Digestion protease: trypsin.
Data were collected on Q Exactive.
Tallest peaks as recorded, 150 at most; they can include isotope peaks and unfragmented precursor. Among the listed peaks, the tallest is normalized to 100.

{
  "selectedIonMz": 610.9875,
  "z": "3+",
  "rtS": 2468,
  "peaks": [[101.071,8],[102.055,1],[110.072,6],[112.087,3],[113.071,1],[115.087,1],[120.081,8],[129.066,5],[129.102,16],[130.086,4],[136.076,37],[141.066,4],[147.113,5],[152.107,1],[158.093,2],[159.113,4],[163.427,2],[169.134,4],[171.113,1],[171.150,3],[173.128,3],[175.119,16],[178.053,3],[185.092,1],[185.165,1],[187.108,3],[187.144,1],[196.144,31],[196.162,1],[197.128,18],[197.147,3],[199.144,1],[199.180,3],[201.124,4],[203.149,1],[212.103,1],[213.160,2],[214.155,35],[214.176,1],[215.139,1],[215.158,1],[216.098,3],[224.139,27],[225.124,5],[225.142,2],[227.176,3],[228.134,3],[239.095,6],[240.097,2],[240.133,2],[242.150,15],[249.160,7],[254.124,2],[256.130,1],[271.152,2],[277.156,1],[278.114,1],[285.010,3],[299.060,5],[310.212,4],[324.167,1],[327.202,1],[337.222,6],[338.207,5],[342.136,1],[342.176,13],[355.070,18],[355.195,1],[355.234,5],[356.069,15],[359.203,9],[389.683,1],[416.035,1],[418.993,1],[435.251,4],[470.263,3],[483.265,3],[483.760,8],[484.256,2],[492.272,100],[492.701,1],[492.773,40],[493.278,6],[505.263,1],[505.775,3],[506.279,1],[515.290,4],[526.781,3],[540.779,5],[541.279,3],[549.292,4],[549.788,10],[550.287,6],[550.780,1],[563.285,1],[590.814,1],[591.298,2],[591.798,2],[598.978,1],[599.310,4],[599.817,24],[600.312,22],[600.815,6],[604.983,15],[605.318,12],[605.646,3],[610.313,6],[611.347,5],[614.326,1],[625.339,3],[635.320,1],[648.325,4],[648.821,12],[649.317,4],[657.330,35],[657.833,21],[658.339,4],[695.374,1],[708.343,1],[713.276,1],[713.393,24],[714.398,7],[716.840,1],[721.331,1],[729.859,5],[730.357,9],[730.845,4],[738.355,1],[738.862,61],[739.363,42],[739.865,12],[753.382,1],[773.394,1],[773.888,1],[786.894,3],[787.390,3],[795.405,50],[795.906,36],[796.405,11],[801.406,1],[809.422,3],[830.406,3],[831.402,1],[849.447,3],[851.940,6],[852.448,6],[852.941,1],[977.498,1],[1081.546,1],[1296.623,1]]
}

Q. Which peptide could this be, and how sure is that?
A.
1. QLIYS(fo)TNNRPTGVPSR: strong

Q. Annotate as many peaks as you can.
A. 101.07 a1 | 112.09 immonium R-NH3 | 136.08 immonium Y | 158.09 y1-NH3 | 169.13 int. VP-CO | 175.12 y1 | 185.09 int. PS | 197.13 int. VP | 199.18 int. LI-CO | 214.16 a2 | 215.16 a2 isotope | 216.10 int. TN | 224.14 b2-H2O | 225.12 b2-NH3 | 225.14 b2-H2O isotope | 227.18 int. LI | 242.15 b2 | 249.16 int. IY-CO | 256.13 int. PTG | 271.15 int. NR | 277.16 int. IY | 337.22 b3-H2O | 338.21 b3-NH3 | 342.18 y3-NH3 | 355.20 int. PTGV | 355.23 b3 | 359.20 y3 | 435.25 y8^2 | 483.27 y9-H2O^2 | 483.76 y9-NH3^2 | 492.27 y9^2 | 492.77 y9^2 isotope | 493.28 y9^2 2nd isotope | 505.26 int. LIYS(fo) | 515.29 y5 | 540.78 y10-NH3^2 | 541.28 y10-NH3^2 isotope | 549.29 y10^2 | 550.78 b9-H2O^2 | 590.81 y11-H2O^2 | 591.30 y11-NH3^2 | 591.80 y11-NH3^2 isotope | 599.31 y6-NH3 | 599.82 y11^2 | 604.98 prec-H2O^3 | 605.32 prec-H2O^3 isotope | 648.33 y12-H2O^2 | 648.82 y12-NH3^2 | 649.32 y12-NH3^2 isotope | 657.33 y12^2 | 657.83 y12^2 isotope | 658.34 y12^2 2nd isotope | 713.39 y7 | 714.40 y7 isotope | 729.86 y13-H2O^2 | 730.36 y13-H2O^2 isotope | 738.86 y13^2 | 739.36 y13^2 isotope | 739.87 y13^2 2nd isotope | 786.89 y14-NH3^2 | 787.39 y14-NH3^2 isotope | 795.41 y14^2 | 795.91 y14^2 isotope | 796.41 y14^2 2nd isotope | 830.41 b7-H2O | 831.40 b7-H2O isotope | 851.94 y15^2 | 852.45 y15^2 isotope | 1296.62 y12-NH3

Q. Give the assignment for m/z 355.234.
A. The ion at m/z 355.234 is b3, corresponding to the first 3 residues (QLI), charge 1+.